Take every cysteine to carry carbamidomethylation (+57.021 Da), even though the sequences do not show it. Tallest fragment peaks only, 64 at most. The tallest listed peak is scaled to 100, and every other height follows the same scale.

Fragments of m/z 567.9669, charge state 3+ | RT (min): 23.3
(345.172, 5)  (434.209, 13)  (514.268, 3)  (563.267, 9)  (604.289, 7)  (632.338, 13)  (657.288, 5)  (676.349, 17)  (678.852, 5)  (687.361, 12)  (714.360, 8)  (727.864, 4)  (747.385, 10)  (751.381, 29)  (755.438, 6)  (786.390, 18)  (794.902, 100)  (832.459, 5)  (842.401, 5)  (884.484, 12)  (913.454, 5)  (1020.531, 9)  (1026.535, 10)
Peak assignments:
563.27 y(5)
676.35 y(6)
747.39 y(7)
687.36 y(12)(2+)
751.38 y(13)(2+)
794.90 y(14)(2+)
1026.54 b(9)
345.17 y(3)-18
678.85 y(12)-17(2+)
786.39 y(14)-17(2+)
Possible sequences:
1. ISQDRLNQALEAESK, very likely, 90%
Modified residues: none | Precursor mass error: +5.6 ppm | Bond coverage: 6 of 14 | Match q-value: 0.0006 | Measured neutral mass: 1700.879 Da | Residues the ladder does not order: D4-Q8, E11-K15

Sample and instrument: This sample is of Arabidopsis thaliana origin. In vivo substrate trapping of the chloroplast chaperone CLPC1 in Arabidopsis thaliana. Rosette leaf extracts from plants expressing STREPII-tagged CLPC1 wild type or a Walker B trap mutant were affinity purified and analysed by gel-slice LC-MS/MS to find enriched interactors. Sample details: material: rosette leaf, StrepTactin affinity eluate. Digestion enzyme: trypsin. These spectra were measured on Q Exactive.